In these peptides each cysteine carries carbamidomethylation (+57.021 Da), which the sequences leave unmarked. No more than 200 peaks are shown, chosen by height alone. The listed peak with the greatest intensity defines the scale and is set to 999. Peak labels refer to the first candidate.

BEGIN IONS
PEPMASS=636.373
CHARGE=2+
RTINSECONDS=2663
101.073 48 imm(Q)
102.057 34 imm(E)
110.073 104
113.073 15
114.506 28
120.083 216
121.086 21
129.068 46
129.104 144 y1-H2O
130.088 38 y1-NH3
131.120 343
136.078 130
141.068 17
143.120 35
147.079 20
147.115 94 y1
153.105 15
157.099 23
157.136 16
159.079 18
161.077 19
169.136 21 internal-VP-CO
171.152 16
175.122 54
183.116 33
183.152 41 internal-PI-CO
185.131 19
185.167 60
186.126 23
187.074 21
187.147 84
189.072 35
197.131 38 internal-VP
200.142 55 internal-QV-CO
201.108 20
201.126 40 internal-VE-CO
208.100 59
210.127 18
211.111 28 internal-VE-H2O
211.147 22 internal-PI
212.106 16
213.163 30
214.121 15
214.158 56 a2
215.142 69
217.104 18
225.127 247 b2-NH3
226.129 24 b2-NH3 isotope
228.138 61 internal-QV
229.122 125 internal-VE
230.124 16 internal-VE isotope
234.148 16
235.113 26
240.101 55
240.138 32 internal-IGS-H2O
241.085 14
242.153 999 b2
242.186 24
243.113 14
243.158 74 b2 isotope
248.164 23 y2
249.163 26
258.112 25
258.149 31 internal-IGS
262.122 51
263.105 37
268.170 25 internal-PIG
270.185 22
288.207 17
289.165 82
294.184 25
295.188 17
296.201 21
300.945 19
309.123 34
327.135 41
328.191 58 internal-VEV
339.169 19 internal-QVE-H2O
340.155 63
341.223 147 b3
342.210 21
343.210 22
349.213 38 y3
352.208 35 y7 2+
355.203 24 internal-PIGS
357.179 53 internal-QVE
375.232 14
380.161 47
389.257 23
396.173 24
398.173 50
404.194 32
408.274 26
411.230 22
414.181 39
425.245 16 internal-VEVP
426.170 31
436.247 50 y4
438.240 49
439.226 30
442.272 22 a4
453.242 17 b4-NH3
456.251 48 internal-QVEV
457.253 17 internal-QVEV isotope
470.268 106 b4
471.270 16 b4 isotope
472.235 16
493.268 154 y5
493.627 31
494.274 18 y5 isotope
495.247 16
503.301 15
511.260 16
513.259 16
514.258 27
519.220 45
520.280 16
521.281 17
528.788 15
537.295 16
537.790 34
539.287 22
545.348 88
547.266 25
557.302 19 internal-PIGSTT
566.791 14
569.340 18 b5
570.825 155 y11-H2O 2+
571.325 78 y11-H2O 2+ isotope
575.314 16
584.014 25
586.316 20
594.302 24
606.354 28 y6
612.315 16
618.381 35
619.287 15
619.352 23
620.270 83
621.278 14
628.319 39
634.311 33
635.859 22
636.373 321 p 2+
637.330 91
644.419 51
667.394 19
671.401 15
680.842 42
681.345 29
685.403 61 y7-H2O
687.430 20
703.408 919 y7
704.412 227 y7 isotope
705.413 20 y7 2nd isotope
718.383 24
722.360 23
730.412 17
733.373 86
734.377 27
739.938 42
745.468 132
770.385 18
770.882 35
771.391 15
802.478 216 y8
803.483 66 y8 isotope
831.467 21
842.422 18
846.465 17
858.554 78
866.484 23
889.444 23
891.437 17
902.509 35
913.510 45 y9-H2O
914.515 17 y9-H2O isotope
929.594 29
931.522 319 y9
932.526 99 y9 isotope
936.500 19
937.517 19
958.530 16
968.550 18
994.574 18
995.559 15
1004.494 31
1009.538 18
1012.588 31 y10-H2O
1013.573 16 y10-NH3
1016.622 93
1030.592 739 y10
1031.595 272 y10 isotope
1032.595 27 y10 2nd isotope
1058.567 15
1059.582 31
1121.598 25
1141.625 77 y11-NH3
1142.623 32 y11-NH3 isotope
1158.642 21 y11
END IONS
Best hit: IQVEVPIGSTTK
Probability correct: 0.99
Modifications: none
Molecular formula: C56H98N14O19
Monoisotopic mass: 1270.7133 Da
Explained intensity: 59%
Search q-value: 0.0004
Source protein: Endolytic murein transglycosylase (mltG, A0A7Z8CXL3)
Protein's organism: Carnobacterium divergens
Neutral mass: 1270.731 Da
Stretches of unproven order: none
Apparently also in the isolation window: FDYIVSGDEVK (2+, m/z 636.32): b2 263.11, y3 375.23, b3 426.17, y6 634.31, y8 846.47, y9 1009.54

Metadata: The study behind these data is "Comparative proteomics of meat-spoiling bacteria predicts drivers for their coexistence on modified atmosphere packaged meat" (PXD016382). Recorded for this sample: material: bacterial cells; medium: meat simulation medium; time: exponential growth phase. Digestion: trypsin. Note that the data were acquired on Q Exactive HF-X with HCD fragmentation.